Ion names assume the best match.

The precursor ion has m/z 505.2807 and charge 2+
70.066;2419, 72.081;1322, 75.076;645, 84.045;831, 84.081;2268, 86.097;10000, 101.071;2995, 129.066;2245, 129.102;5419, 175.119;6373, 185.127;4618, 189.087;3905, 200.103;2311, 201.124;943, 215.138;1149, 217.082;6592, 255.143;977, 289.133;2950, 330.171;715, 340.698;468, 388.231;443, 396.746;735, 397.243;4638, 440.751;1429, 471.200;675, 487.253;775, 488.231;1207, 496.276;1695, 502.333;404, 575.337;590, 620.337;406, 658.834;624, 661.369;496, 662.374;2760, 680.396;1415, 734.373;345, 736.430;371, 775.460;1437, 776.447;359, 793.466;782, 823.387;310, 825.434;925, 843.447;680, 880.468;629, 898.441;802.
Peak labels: imm. L/I (86.097) | b2+ (217.082) | y6++ (397.243) | y1+ (185.127) | a2+ (189.087) | prec-H2O++ (496.276) | y5+ (680.396) | internal IS (201.124) | b7+ (825.434) | imm. E-H2O (84.045) | y5++ (340.698) | y6-NH3+ (776.447)
Candidate: SEISELR[+10.0083]R[+10.0083]
Conf.: 0.25
Lower-ranked matches: none found
Observed mass: 1008.547 Da

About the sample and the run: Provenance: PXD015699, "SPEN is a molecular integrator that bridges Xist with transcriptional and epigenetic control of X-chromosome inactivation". The biological material was derived from Mus musculus. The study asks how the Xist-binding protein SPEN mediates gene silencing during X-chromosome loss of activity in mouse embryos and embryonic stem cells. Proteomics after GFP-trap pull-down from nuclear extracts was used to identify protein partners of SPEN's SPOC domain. Experimental condition: material: nuclear extract; extract: GFP-trap immunoprecipitate. Digestion: trypsin. MS instrument: Q Exactive HF-X | fragmentation: HCD.